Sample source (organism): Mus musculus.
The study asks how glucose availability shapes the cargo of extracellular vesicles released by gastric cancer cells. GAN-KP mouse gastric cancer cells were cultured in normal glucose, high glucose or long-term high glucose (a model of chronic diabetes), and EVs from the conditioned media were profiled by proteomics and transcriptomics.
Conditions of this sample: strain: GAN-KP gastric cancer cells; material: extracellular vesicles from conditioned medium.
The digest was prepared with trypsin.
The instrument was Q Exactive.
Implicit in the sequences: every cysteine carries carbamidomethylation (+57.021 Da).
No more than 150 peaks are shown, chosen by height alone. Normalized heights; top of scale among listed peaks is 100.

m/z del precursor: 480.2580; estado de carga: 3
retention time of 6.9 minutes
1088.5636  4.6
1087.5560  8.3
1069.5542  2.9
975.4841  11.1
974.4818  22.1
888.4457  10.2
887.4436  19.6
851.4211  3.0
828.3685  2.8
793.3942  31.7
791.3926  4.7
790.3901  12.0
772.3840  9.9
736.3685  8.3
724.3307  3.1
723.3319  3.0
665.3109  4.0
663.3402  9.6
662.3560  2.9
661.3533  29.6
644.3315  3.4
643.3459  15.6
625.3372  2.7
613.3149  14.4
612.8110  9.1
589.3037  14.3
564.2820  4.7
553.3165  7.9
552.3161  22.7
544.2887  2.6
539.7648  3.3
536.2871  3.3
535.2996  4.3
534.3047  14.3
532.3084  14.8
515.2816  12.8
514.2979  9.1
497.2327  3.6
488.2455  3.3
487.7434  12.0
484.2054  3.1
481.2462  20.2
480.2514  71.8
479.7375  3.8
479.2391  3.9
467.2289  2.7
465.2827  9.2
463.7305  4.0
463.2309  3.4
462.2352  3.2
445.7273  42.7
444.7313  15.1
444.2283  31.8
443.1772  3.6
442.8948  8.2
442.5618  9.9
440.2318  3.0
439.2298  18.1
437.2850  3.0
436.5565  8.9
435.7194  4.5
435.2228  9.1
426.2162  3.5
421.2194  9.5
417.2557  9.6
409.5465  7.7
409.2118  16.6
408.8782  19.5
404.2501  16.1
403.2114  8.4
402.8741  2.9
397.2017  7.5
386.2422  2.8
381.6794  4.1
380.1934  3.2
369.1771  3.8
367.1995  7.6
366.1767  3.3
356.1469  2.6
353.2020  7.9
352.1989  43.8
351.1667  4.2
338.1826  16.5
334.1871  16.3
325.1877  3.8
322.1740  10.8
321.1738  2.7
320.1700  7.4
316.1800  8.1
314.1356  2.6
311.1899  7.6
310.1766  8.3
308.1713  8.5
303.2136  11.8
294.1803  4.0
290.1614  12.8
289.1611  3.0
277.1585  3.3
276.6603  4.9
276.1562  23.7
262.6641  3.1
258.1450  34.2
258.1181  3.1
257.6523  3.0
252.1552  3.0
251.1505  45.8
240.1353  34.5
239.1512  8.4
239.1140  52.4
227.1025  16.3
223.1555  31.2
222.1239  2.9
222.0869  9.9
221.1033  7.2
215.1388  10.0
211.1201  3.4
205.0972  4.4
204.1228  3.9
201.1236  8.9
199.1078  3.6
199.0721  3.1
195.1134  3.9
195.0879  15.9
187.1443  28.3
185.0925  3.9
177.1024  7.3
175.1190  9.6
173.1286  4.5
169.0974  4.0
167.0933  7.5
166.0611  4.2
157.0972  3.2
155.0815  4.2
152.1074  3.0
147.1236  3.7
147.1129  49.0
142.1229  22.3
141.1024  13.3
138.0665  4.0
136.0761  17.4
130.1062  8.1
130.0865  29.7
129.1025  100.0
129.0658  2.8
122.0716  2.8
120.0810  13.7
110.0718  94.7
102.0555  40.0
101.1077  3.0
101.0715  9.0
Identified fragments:
101.0715: imm. Q
101.1077: imm. K
102.0555: imm. E
110.0718: imm. H
129.1025: y_1-H2O
130.0865: y_1-NH3
130.1062: y_1-H2O 13C
147.1129: y_1
157.0972: internal-SP-CO
173.1286: internal-LS-CO
185.0925: internal-SP
187.1443: a_2
199.1078: internal-PE-CO
201.1236: internal-LS
211.1201: internal-TH-CO
215.1388: b_2
221.1033: internal-TH-H2O
223.1555: internal-HL-CO
227.1025: internal-PE
239.1140: internal-TH
251.1505: internal-HL
252.1552: internal-HL 13C
257.6523: y_4-H2O(2+)
258.1450: y_2-H2O
276.1562: y_2
277.1585: y_2 13C
314.1356: internal-SPE
316.1800: b_6-H2O(2+)
320.1700: internal-HLS-H2O
321.1738: internal-HLS-H2O 13C
322.1740: y_5-H2O(2+)
325.1877: b_6(2+)
334.1871: b_3-H2O
338.1826: internal-HLS
352.1989: b_3
353.2020: b_3 13C
356.1469: internal-PEE
386.2422: y_3-H2O
404.2501: y_3
408.8782: y_10(3+)
409.2118: y_10(3+) 13C
409.5465: y_10(3+) 13C2
435.2228: y_7-H2O(2+)
437.2850: a_4
439.2298: internal-THLS
440.2318: internal-THLS 13C
442.5618: y_11(3+)
442.8948: y_11(3+) 13C
443.1772: internal-SPEE
444.2283: y_7(2+)
444.7313: y_7(2+) 13C
465.2827: b_4
484.2054: internal-PEEQ
487.7434: y_8(2+)
488.2455: y_8(2+) 13C
514.2979: y_4-H2O
515.2816: y_4-NH3
532.3084: y_4
534.3047: b_5-H2O
544.2887: y_9(2+)
552.3161: b_5
553.3165: b_5 13C
612.8110: y_10(2+)
643.3459: y_5-H2O
644.3315: y_5-NH3
661.3533: y_5
662.3560: y_5 13C
663.3402: y_11(2+)
772.3840: y_6-H2O
790.3901: y_6
791.3926: y_6 13C
887.4436: y_7
888.4457: y_7 13C
974.4818: y_8
975.4841: y_8 13C
1069.5542: y_9-H2O
1087.5560: y_9
1088.5636: y_9 13C
Possible identities:
1. ITHLSPEEQKEK, 99%
PTMs: none
Monoisotopic mass: 1437.7464 Da
Error: +4.0 ppm
Explained intensity: 66%
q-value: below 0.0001
Source protein: Polypeptide N-acetylgalactosaminyltransferase 3 (Galnt3, P70419)
Location: 130-141
Precursor neutral mass: 1437.752 Da
Order taken from the database: none